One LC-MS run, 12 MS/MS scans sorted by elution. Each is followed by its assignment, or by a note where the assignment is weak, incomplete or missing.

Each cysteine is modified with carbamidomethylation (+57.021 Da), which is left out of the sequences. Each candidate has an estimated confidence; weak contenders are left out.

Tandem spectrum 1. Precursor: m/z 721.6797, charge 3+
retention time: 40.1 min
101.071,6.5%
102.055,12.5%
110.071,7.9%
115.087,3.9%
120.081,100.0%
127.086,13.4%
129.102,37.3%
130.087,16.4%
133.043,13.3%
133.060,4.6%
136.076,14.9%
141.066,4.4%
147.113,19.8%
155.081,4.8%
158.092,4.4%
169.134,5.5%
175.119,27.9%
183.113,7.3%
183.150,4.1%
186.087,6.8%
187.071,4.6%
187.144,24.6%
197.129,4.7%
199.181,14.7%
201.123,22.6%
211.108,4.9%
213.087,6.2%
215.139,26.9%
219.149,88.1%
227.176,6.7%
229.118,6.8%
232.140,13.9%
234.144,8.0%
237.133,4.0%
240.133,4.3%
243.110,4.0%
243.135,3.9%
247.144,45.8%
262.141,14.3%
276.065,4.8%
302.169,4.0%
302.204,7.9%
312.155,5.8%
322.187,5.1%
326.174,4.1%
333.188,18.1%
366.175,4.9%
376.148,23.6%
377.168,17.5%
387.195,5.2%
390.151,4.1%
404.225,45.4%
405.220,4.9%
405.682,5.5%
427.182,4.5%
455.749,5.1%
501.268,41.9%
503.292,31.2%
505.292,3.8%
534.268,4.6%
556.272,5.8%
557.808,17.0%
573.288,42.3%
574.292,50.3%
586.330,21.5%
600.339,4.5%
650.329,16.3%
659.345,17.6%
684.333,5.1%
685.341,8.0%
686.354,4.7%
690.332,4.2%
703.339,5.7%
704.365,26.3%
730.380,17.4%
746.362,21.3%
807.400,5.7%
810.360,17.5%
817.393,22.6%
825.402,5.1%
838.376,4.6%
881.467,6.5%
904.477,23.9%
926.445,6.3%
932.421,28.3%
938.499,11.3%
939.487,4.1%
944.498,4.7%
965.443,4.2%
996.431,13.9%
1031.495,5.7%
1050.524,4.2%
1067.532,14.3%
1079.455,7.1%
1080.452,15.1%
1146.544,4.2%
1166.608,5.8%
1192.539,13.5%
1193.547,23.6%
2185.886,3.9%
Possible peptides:
1. TKEHVETLEVDACM(ox)VATGR isolated at M+1 - 0.98
Chemical formula: C88H148N26O33S2
Observed mass: 2162.017 Da (M+1 peak)
Ion assignments:
imm. E	102.055
imm. H	110.071
imm. C(cam)	133.043
y(1)-NH3+	158.092
y(1)+	175.119
y(2)+	232.140
y(3)+	333.188
y(4)-NH3+	387.195
y(4)+	404.225
y(7)++	405.682
y(5)+	503.292
b(9)++	534.268
y(6)-CH4SO+	586.330
y(6)+	650.329
y(7)-CH4SO+	746.362
b(7)-H2O+	807.400
y(7)+	810.360
y(8)-CH4SO+	817.393
b(7)+	825.402
y(9)-CH4SO+	932.421
b(8)+	938.499
y(9)+	996.431
y(10)-CH4SO+	1031.495
b(9)-NH3+	1050.524
b(9)+	1067.532
b(10)+	1166.608

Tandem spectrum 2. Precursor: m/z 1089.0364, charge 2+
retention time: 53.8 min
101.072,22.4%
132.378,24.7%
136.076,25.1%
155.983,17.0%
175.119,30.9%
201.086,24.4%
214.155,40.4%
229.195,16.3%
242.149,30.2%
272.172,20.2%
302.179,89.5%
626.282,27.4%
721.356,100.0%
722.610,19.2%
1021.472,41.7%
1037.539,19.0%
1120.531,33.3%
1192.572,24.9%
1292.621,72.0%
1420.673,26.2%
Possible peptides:
1. QLAESGGLQTAVQGDSNTFPR isolated at M+1 - 0.90
Chemical formula: C91H146N28O34
Observed mass: 2176.058 Da (M+1 peak)
Ion assignments:
a(1)+	101.072
y(1)+	175.119
int. AE	201.086
a(2)+	214.155
b(2)+	242.149
y(2)+	272.172
b(7)-NH3+	626.282
y(6)+	721.356
y(9)+	1021.472
y(10)+	1120.531
y(12)+	1292.621
y(13)+	1420.673

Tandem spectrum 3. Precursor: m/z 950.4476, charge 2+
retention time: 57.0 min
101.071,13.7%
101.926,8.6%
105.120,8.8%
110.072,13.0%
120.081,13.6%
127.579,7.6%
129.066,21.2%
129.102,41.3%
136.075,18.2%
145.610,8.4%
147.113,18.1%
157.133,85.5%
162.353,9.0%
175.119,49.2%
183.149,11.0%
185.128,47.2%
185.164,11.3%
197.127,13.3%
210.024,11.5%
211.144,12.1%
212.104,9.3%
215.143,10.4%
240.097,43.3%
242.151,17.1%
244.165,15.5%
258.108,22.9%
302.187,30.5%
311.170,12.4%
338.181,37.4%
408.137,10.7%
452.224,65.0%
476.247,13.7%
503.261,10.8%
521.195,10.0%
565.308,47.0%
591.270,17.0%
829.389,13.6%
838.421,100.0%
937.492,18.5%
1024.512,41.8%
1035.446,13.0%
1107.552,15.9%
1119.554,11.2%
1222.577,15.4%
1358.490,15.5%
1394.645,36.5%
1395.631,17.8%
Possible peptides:
1. AIEQGNDM(ox)SVCLLNYR isolated at M+1 - 0.98
Chemical formula: C78H127N23O28S2
Observed mass: 1898.881 Da (M+1 peak)
Ion assignments:
imm. Q	101.071
imm. Y	136.075
a(2)+	157.133
y(1)+	175.119
b(2)+	185.128
int. EQ-H2O	240.097
int. EQ	258.108
y(2)+	338.181
y(3)+	452.224
y(4)+	565.308
y(6)+	838.421
y(7)+	937.492
y(9)-CH4SO+	1107.552

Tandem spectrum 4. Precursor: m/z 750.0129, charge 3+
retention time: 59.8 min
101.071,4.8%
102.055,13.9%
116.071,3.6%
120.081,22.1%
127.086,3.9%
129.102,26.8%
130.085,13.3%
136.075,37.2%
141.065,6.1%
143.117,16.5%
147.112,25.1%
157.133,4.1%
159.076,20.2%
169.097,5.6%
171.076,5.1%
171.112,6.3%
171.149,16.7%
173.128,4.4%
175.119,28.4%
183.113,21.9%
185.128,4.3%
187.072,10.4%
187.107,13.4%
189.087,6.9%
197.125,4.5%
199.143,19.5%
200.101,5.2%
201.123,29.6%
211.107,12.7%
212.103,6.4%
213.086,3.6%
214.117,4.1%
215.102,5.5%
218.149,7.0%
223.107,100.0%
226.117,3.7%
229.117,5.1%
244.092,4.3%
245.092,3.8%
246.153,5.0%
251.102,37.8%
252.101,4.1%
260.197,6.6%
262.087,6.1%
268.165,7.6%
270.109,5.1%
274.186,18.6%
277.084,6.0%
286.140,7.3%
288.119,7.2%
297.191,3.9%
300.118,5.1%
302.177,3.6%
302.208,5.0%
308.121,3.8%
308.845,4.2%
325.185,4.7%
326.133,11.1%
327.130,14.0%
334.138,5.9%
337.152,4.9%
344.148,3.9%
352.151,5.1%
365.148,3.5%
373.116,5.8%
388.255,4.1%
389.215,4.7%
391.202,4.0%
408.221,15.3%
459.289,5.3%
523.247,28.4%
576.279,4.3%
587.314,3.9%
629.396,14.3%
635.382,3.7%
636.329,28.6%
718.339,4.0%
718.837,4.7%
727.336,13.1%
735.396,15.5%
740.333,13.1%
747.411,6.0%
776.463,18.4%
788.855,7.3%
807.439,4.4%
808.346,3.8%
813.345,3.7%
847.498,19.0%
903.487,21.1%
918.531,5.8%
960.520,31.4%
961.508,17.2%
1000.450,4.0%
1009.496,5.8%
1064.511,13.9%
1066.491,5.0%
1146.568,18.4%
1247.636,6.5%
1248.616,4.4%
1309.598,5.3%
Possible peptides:
1. EVDVLDGPNDEGEMFERPAK isolated at M+1 - 0.90
Chemical formula: C95H147N25O36S
Observed mass: 2247.017 Da (M+1 peak)
Ion assignments:
a(1)+	102.055
imm. F	120.081
y(1)-H2O+	129.102
y(1)-NH3+	130.085
y(1)+	147.112
a(2)+	201.123
b(2)-H2O+	211.107
y(2)+	218.149
b(2)+	229.117
y(3)-H2O+	297.191
b(3)-H2O+	326.133
b(3)+	344.148
y(6)+	747.411
y(14)++	788.855
y(9)+	1064.511

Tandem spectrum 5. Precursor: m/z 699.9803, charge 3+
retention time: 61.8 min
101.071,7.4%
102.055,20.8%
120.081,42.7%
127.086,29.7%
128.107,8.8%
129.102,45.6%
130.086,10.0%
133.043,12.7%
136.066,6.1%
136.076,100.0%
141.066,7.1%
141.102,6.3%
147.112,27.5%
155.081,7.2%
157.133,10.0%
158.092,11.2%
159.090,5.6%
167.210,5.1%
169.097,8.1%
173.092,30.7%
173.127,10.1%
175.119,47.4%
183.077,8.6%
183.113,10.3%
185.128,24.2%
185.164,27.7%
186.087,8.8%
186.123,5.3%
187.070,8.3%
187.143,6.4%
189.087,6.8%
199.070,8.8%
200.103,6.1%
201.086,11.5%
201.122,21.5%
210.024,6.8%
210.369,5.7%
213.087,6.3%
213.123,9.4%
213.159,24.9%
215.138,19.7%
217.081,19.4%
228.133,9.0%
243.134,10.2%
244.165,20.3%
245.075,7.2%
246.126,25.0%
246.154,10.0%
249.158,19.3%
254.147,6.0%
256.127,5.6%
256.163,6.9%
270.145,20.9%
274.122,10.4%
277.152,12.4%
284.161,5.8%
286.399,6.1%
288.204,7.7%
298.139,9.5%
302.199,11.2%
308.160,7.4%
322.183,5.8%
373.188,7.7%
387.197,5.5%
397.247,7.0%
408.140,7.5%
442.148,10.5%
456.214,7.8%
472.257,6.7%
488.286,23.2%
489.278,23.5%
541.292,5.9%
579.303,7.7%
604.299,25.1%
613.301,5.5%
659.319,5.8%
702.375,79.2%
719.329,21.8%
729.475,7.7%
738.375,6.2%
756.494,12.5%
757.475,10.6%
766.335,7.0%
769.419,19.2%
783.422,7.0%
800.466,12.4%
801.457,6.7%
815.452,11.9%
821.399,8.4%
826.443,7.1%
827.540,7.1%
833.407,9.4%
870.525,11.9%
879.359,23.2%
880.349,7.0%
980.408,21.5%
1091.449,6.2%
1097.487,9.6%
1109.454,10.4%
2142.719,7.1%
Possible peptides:
1. DTVCIVLADETCDDTNVR isolated at M+2 - 0.90
Chemical formula: C83H138N24O35S2
Observed mass: 2096.919 Da (M+2 peak)
Ion assignments:
imm. E	102.055
imm. C(cam)	133.043
y(1)-NH3+	158.092
y(1)+	175.119
a(2)+	189.087
b(2)-H2O+	199.070
b(2)+	217.081
b(3)-H2O+	298.139
y(4)+	489.278
y(5)+	604.299
y(6)+	719.329
y(7)+	879.359
y(8)+	980.408
y(9)-H2O+	1091.449
y(9)+	1109.454

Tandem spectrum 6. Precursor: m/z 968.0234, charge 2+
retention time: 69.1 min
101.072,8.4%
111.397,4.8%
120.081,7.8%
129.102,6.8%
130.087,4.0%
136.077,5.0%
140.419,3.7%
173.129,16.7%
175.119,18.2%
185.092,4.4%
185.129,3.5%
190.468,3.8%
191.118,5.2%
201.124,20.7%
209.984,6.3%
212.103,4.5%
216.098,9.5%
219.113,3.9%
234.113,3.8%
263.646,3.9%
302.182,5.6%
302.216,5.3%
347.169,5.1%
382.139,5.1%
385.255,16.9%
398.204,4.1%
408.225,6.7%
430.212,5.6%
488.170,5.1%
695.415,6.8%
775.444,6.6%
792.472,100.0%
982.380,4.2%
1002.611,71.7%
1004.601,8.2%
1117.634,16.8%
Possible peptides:
1. SISQSNSLDPIPPNVPLR isolated at M+1 - 0.90
Chemical formula: C84H140N24O28
Observed mass: 1934.032 Da (M+1 peak)
Ion assignments:
imm. Q	101.072
a(2)+	173.129
y(1)+	175.119
b(2)+	201.124
int. PN	212.103
int. SQ	216.098
y(3)+	385.255
b(4)-H2O+	398.204
int. PPNV	408.225
y(6)+	695.415
y(7)-NH3+	775.444
y(7)+	792.472
y(9)+	1002.611
y(10)+	1117.634

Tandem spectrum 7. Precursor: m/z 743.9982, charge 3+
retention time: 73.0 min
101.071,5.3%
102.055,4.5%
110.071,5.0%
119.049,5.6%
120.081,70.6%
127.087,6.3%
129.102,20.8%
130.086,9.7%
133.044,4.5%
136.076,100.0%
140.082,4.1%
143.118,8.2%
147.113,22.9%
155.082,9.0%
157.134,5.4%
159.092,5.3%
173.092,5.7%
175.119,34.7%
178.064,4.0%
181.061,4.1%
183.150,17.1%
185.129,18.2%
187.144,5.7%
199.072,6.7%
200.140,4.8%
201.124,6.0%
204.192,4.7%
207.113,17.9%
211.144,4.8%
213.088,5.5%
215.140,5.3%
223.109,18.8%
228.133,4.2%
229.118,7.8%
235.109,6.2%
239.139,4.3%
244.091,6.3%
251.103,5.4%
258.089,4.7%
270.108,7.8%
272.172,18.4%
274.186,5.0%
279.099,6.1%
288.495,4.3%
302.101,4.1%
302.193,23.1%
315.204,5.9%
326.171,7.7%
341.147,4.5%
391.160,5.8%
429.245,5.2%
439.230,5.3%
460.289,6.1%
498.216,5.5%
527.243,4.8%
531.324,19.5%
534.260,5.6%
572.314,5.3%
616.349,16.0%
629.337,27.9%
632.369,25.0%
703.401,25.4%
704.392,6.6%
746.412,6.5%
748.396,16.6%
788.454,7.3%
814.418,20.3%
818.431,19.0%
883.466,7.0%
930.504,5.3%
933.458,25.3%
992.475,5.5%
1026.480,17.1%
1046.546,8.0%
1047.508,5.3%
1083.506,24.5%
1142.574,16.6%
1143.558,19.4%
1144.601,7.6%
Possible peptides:
1. SFEN(deam)FIDACCAVNAGTAQPR isolated at M+1 - 0.45
2. SFENFIDACCAVNAGTAQPR isolated at M+2 - 0.35
3. another sequence or form - 0.20
Observed mass: 2228.973 Da (M+1 peak)
Ion assignments for the leading candidate:
imm. Q	101.071
imm. E	102.055
imm. F	120.081
imm. C(cam)	133.044
y(1)+	175.119
a(2)+	207.113
b(2)+	235.109
y(2)+	272.172
y(5)+	572.314
y(6)+	629.337
y(8)+	814.418

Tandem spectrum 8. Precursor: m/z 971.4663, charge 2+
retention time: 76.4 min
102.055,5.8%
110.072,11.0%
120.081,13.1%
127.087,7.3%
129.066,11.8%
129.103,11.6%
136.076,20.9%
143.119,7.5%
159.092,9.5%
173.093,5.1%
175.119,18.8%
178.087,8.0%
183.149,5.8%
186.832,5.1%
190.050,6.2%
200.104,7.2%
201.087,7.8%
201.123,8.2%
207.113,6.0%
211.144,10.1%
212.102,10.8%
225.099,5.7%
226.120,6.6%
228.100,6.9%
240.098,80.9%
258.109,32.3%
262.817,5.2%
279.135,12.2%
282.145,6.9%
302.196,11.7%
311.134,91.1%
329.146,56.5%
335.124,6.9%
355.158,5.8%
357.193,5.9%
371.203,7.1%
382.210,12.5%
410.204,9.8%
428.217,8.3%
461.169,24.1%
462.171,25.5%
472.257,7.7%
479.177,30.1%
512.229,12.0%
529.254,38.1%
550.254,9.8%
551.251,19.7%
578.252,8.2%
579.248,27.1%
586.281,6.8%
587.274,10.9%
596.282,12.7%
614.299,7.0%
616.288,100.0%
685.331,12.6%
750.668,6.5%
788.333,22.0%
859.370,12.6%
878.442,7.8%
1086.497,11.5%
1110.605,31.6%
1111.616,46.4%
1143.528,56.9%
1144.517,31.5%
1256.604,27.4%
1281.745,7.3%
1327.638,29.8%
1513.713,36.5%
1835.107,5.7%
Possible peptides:
1. EQAVWALGNIAGDSPPCR isolated at M+1 - 0.99
Chemical formula: C83H129N25O27S
Observed mass: 1940.918 Da (M+1 peak)
Ion assignments:
a(1)+	102.055
int. AG	129.066
imm. W	159.092
y(1)+	175.119
int. QA	200.104
b(2)-H2O+	240.098
b(2)+	258.109
int. SPP	282.145
b(3)-H2O+	311.134
b(3)+	329.146
int. AVW	357.193
b(4)-H2O+	410.204
b(4)+	428.217
y(4)-NH3+	512.229
y(4)+	529.254
b(5)-H2O+	596.282
b(5)+	614.299
y(5)+	616.288
b(6)+	685.331
y(7)+	788.333
y(8)+	859.370
y(10)+	1086.497
y(11)+	1143.528
y(12)+	1256.604
y(13)+	1327.638
y(14)+	1513.713

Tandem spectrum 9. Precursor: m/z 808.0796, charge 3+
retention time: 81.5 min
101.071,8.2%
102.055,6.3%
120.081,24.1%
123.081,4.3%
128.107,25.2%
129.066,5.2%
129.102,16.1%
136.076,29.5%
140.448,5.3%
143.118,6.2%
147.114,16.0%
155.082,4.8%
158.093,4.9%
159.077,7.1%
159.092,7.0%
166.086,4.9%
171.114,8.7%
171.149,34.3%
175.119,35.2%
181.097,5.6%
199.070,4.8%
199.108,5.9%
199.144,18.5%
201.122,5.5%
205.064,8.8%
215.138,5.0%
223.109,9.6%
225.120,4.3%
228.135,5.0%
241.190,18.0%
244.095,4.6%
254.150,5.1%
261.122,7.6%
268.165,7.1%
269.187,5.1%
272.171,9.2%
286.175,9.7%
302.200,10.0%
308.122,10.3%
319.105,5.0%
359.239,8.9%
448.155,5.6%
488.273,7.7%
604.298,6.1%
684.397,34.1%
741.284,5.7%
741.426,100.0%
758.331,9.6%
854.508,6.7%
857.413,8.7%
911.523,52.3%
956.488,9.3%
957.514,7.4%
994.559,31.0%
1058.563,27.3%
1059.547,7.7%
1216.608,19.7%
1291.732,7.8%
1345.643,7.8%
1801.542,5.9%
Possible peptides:
1. VVSYGITGCEPTVM(ox)GIGPVEAIR isolated at M+1 - 0.90
Chemical formula: C105H173N27O34S2
Observed mass: 2421.217 Da (M+1 peak)
Ion assignments:
imm. E	102.055
imm. Y	136.076
int. GI-CO	143.118
int. GP	155.082
y(1)-NH3+	158.093
int. TG	159.077
int. GI	171.114
a(2)+	171.149
y(1)+	175.119
int. PT-H2O	181.097
int. PT	199.108
b(2)+	199.144
int. TV	201.122
int. M(ox)G	205.064
int. IT	215.138
int. GIG	228.135
int. GPV	254.150
b(3)-H2O+	268.165
b(3)+	286.175
int. SYG	308.122
int. TGC	319.105
y(3)+	359.239
y(4)+	488.273
y(6)+	684.397
y(7)+	741.426
y(8)+	854.508
y(9)+	911.523
y(10)-CH4SO+	994.559
y(10)+	1058.563
y(13)-CH4SO+	1291.732
b(13)-H2O+	1345.643

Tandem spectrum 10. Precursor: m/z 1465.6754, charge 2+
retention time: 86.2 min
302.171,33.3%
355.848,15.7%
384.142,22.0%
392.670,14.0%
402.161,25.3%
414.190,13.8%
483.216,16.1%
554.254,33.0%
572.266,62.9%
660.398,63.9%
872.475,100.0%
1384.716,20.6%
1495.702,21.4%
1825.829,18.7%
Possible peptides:
1. DGTGAVAIVCCPTDQGYYEPDTSALLR isolated at M+1 - 0.60
2. another sequence or form - 0.40
Observed mass: 2929.336 Da (M+1 peak)
Ion assignments:
b(5)-H2O+	384.142
b(5)+	402.161
b(6)-H2O+	483.216
b(7)-H2O+	554.254
b(7)+	572.266
y(6)+	660.398
y(8)+	872.475
y(13)-NH3+	1495.702
y(16)+	1825.829

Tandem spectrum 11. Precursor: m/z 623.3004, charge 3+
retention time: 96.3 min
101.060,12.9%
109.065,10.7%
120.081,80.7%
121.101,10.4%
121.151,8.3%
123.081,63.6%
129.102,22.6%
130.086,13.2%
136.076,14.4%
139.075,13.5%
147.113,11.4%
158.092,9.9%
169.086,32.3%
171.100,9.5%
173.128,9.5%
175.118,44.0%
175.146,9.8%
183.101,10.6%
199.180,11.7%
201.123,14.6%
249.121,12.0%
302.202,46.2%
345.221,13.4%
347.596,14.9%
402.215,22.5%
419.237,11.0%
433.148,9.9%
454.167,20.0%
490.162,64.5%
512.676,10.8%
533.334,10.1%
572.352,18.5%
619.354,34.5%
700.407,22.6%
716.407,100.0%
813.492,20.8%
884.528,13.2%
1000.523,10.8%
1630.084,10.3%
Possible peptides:
1. DM(ox)FCQDVAALQNLGIR isolated at M+1 - 0.90
Chemical formula: C78H127N23O26S2
Observed mass: 1866.879 Da (M+1 peak)
Ion assignments:
imm. F	120.081
y(1)-NH3+	158.092
y(1)+	175.118
y(3)+	345.221
y(5)+	572.352
y(6)+	700.407
y(7)+	813.492
y(8)+	884.528

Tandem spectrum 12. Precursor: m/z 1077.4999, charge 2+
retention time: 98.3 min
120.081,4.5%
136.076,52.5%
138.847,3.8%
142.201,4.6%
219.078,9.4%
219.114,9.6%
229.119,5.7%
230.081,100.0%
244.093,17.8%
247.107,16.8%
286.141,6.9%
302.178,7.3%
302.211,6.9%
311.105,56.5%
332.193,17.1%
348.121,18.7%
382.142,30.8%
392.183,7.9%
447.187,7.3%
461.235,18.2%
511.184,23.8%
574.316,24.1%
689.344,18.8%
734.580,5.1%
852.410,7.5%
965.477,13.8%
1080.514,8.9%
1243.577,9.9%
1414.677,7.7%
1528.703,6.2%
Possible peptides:
1. YM(ox)AEIN(deam)GIYDLYDLENAK isolated at M+2 - 0.85
2. another sequence or form - 0.15
Chemical formula: C96H142N20O34S
Observed mass: 2152.985 Da (M+2 peak)
Ion assignments:
imm. Y	136.076
int. M(ox)A	219.078
int. IN(deam)	229.119
int. EN	244.093
b(2)-CH4SO+	247.107
int. IN(deam)G	286.141
b(2)+	311.105
y(3)+	332.193
int. M(ox)AE	348.121
b(3)+	382.142
int. IYD	392.183
b(4)-CH4SO+	447.187
y(4)+	461.235
b(4)+	511.184
y(5)+	574.316
y(6)+	689.344
y(7)+	852.410
y(8)+	965.477
y(9)+	1080.514
y(10)+	1243.577
y(13)+	1528.703

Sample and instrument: The sample was prepared from Phaeodactylum tricornutum. 20 µg protein stacked in NuPAGE gel, in-gel trypsin digestion, tip-based strong cation exchange into 4 fractions, C18 desalting; nanoLC (Reprosil C18, 140 min gradient) on Q Exactive HF, data-dependent MS/MS. Experimental condition: strain: Pt1 CCMP2561; material: cells; time: 7 days. Enzyme: trypsin. Instrument: Q Exactive HF (fragmentation by HCD).